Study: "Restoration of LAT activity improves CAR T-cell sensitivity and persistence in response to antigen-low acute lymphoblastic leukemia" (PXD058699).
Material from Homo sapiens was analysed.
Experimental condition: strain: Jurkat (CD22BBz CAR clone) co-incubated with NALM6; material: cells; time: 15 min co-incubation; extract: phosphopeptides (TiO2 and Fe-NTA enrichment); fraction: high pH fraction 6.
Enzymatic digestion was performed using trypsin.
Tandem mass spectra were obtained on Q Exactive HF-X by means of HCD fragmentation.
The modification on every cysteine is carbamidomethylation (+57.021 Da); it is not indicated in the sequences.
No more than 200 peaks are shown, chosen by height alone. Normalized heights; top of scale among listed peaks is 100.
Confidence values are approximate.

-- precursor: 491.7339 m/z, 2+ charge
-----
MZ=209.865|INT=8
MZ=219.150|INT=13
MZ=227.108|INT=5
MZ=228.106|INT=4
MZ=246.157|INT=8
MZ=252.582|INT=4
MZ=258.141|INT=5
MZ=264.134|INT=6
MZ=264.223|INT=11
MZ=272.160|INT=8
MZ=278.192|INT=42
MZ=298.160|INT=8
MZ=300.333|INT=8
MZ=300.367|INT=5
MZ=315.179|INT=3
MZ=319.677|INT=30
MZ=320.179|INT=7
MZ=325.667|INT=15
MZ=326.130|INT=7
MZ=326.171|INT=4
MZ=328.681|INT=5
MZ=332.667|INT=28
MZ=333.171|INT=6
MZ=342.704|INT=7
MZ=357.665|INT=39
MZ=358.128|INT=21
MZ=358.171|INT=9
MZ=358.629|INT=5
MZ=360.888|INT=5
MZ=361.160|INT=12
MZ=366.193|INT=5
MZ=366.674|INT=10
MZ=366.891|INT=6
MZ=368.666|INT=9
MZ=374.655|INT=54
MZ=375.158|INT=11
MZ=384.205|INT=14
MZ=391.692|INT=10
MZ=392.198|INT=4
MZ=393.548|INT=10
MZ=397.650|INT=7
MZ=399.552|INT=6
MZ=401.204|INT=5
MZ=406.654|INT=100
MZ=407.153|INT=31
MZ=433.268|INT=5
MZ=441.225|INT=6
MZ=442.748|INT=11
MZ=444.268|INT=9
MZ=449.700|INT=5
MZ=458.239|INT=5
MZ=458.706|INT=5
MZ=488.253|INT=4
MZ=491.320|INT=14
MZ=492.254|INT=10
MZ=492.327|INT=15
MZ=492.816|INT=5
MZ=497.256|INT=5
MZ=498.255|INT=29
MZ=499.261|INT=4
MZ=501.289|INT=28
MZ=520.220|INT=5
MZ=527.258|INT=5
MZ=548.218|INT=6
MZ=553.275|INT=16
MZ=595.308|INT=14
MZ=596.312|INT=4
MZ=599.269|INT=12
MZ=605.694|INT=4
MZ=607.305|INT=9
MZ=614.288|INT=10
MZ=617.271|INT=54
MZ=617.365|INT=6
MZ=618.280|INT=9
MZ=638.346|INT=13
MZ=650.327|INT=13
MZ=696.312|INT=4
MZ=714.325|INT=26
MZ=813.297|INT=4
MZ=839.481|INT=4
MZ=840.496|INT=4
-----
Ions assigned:
278.192: y(2)
599.269: y(5)
368.666: y(6)(2+)
384.205: b(3)
441.225: b(4)
444.268: y(4)-H3PO4
501.289: y(5)-H3PO4
638.346: y(6)-H3PO4
319.677: y(6)-H3PO4(2+)
366.193: b(3)-H2O
607.305: b(6)-H3PO4
219.150: a(2)
442.748: precursor-H3PO4(2+)
320.179: y(6)-H3PO4(2+) isotope
Likeliest peptide: FVHGPS[+79.9663]PR[+6.0201] [high]
Chemical formula: C35[13C]6H62N13O13P
Calculated monoisotopic mass: 981.4529 Da
Precursor mass error: +0.4 ppm
Bond coverage: 4 of 7
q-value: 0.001
From protein: Zinc finger CCCH domain-containing protein 13 (ZC3H13, Q5T200)
Location: 59-66
Taxon: Homo sapiens
Measured neutral mass: 981.453 Da